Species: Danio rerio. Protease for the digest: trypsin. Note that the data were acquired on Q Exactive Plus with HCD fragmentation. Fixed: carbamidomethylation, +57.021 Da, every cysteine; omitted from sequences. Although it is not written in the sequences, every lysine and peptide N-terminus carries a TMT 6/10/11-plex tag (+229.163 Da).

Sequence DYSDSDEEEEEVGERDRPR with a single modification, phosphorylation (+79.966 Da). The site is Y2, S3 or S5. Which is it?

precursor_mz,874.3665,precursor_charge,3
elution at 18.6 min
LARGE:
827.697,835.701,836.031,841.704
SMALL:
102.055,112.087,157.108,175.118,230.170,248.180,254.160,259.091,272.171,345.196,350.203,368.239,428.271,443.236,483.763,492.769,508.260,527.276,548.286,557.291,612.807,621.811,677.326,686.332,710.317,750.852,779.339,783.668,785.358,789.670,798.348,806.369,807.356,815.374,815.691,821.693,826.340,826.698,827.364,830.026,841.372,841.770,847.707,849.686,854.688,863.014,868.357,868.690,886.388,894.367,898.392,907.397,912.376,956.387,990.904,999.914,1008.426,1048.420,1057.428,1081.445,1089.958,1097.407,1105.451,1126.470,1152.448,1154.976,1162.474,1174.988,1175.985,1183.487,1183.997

Site = S5; peptide = DYSDS[+79.9663]DEEEEEVGERDRPR. Looking at b4 at 710.317 and y15^2+ at 956.387, the match is with S5, not with S3. b2 at 508.260, b4 at 710.317 and y15^2+ at 956.387: consistent with S5, not with Y2.

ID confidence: high
Peak labels: 841.70 prec-98^3+; 710.32 b4; 907.40 y15-98^2+; 428.27 y3; 1048.42 b16-98^2+; 272.17 y2; 345.20 b1; 815.37 y13^2+; 806.37 y13-18^2+; 894.37 b6-98; 492.77 y8^2+; 868.69 prec-17^3+; 350.20 y5^2+; 230.17 tag ion; 175.12 y1; 621.81 y10^2+; 557.29 y9^2+; 990.90 b15-98^2+; 102.06 E immonium; 1089.96 y18-98^2+; 1126.47 b17-98^2+; 254.16 y2-18; 508.26 b2; 1174.99 b18-98^2+; 157.11 y1-18; 750.85 y12^2+; 779.34 b5-98; 868.36 prec-18^3+; 1152.45 b8-98; 112.09 R-17 immonium; 686.33 y11^2+; 483.76 y8-18^2+; 612.81 y10-18^2+; 548.29 y9-18^2+; 1097.41 b16^2+; 443.24 y7^2+; 1008.43 y17-98^2+; 677.33 y11-18^2+; 956.39 y15^2+; 259.09 int(EE)